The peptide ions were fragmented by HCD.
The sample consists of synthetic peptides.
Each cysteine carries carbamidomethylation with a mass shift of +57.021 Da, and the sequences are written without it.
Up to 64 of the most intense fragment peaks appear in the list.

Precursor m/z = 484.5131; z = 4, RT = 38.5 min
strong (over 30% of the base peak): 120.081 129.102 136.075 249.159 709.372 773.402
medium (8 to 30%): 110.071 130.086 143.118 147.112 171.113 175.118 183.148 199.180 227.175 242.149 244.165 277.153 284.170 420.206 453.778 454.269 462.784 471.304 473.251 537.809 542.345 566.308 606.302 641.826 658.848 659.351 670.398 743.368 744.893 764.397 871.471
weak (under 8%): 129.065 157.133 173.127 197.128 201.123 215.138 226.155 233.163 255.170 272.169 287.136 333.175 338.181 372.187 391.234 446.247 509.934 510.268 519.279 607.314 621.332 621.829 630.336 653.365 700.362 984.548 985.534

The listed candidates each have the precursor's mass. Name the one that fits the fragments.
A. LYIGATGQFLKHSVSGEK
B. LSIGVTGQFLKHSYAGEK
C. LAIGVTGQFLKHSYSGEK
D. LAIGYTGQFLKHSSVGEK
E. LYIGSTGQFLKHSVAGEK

Choose A, LYIGATGQFLKHSVSGEK. Matched b and y ions by option: 17 for A, 3 for B, 3 for C, 13 for D and 5 for E.

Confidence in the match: very high, 99%
Assigned peaks:
147.112	y1
333.175	y3
420.206	y4
519.279	y5
606.302	y6
743.368	y7
372.187	y7^2
871.471	y8
984.548	y9
566.308	y10^2
630.336	y11^2
658.848	y12^2
709.372	y13^2
473.251	y13^3
744.893	y14^2
773.402	y15^2
277.153	b2
129.102	y1-H2O
130.086	y1-NH3
621.332	y11-H2O^2
621.829	y11-NH3^2
764.397	y15-H2O^2
700.362	b13-NH3^2
249.159	a2
129.065	int(GA)
143.118	int(IG-CO)
171.113	int(IG)
242.149	int(IGA)
287.136	int(TGQ)
110.071	immonium H
120.081	immonium F
136.075	immonium Y
659.351	y12^2 isotope